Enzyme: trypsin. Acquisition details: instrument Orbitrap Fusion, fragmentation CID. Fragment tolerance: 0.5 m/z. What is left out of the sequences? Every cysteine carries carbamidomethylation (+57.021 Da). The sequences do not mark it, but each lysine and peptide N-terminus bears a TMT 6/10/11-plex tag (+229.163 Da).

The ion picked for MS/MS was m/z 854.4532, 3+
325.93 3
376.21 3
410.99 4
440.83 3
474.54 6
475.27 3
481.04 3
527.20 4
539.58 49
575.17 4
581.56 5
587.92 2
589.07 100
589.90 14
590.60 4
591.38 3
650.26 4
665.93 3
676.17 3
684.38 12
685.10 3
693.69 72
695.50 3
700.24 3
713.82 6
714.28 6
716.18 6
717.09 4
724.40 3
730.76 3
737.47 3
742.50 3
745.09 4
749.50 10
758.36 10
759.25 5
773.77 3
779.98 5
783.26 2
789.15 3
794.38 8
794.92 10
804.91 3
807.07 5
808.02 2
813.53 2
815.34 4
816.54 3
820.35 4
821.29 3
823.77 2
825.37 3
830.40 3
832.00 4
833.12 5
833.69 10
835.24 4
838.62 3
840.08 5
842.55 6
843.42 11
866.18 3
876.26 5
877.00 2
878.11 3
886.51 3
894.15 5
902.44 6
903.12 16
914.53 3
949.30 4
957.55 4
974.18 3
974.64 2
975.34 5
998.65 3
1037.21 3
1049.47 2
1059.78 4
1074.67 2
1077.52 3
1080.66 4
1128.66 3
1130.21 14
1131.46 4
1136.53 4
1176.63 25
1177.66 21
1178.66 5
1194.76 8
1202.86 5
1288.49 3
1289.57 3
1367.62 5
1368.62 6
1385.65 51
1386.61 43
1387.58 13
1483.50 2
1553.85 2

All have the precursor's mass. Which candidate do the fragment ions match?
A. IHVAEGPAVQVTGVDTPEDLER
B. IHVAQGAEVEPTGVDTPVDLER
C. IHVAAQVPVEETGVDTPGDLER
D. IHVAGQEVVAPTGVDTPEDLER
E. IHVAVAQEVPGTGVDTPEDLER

Answer: E
In terms of matched b and y ions, the counts are 11 for A, 4 for B, 9 for C, 14 for D and 23 for E.

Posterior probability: 99%
Ions assigned: 758.36: y6, 1288.49: y12, 1385.65: y13, 693.69: y13²⁺, 749.50: b5, 1077.52: b8, 539.58: b8²⁺, 1176.63: b9, 589.07: b9²⁺, 665.93: b11²⁺, 794.92: b14²⁺, 902.44: b16²⁺, 684.38: y13-H2O²⁺, 843.42: b15-NH3²⁺ or b15-H2O²⁺, 759.25: y6+i, 1177.66: b9+i, 1386.61: y13+i